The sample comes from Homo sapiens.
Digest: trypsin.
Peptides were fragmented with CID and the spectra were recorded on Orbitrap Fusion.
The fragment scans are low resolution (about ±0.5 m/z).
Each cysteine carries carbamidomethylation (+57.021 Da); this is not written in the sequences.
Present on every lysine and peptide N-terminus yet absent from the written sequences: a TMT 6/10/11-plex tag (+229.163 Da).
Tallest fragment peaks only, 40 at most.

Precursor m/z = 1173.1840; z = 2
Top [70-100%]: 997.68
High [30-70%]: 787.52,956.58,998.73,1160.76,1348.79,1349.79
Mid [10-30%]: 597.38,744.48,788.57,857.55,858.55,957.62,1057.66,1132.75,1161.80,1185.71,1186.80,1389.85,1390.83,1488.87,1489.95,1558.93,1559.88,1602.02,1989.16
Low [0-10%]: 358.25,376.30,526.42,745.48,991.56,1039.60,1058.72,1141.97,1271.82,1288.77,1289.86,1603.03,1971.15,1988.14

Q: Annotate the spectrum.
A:
358.25 → b1
376.30 → y1
526.42 → b3
597.38 → b4
744.48 → b5
745.48 → b5 13C
787.52 → y5
788.57 → y5 13C
857.55 → b6
858.55 → b6 13C
956.58 → b7
957.62 → b7 13C
997.68 → y7
998.73 → y7 13C
1039.60 → b8-H2O
1057.66 → b8
1058.72 → b8 13C
1160.76 → y8
1161.80 → y8 13C
1185.71 → b9
1186.80 → b9 13C
1271.82 → y9-NH3
1288.77 → y9
1289.86 → y9 13C
1348.79 → b10
1349.79 → b10 13C
1389.85 → y10
1390.83 → y10 13C
1488.87 → y11
1489.95 → y11 13C
1558.93 → b12
1559.88 → b12 13C
1602.02 → y12
1603.03 → y12 13C
1971.15 → y16-NH3
1988.14 → y16
1989.16 → y16 13C

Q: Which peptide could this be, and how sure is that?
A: QPAAFIVTQYPLPNTVK
Confidence: confident, 99%

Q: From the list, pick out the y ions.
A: y1, y5, y7, y8, y9, y10, y11, y12 and y16.

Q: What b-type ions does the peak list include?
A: b1, b3, b4, b5, b6, b7, b8, b9, b10 and b12.